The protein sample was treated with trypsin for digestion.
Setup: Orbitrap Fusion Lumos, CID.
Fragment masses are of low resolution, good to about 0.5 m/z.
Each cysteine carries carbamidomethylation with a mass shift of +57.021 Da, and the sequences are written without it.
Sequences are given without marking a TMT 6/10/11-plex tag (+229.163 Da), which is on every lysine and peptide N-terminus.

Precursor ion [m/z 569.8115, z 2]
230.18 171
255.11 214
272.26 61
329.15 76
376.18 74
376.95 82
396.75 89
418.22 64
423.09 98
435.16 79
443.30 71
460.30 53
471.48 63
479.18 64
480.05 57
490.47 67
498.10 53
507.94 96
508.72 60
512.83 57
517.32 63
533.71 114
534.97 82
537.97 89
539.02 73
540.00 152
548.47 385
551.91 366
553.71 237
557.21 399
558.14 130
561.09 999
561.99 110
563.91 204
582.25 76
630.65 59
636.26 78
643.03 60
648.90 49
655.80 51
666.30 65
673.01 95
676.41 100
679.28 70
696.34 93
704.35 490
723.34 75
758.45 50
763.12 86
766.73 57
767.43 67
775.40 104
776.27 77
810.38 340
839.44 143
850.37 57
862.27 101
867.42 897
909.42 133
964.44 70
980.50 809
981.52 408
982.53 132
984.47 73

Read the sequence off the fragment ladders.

The 2+ precursor at m/z 569.8115 corresponds to a neutral mass of 1137.608 Da.

Reading from the C-terminal end, the y series starts at water plus a proton (19.018):
y2 272.26: +253.24 = a mass that would fit P + R
y3 435.16: +162.90 = Y
y4 582.25: +147.09 = F
y5 696.34: +114.09 = N
y6 810.38: +114.04 = N
MH+ - last y ion: 328.24 = V with the terminal +229.16

b ladder (N-terminus first), start = proton (1.007):
b1 329.15: +328.14 = V with the terminal +229.16
b2 443.30: +114.15 = N
b3 557.21: +113.91 = N
b4 704.35: +147.14 = F
b5 867.42: +163.07 = Y
b6 964.44: +97.02 = P
Delta mass, final b ion to full peptide (MH+ minus water): 156.17 = R

The peptide assignment is VNNFYPR, for which the calculated mass is 1137.613 Da.

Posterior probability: 99%
Labelled peaks: 255.11 = y2-NH3 | 272.26 = y2 | 329.15 = b1 | 418.22 = y3-NH3 | 435.16 = y3 | 443.30 = b2 | 557.21 = b3 | 558.14 = b3 iso1 | 561.09 = prec-H2O++ | 582.25 = y4 | 676.41 = a4 | 679.28 = y5-NH3 | 696.34 = y5 | 704.35 = b4 | 810.38 = y6 | 839.44 = a5 | 850.37 = b5-NH3 | 867.42 = b5 | 964.44 = b6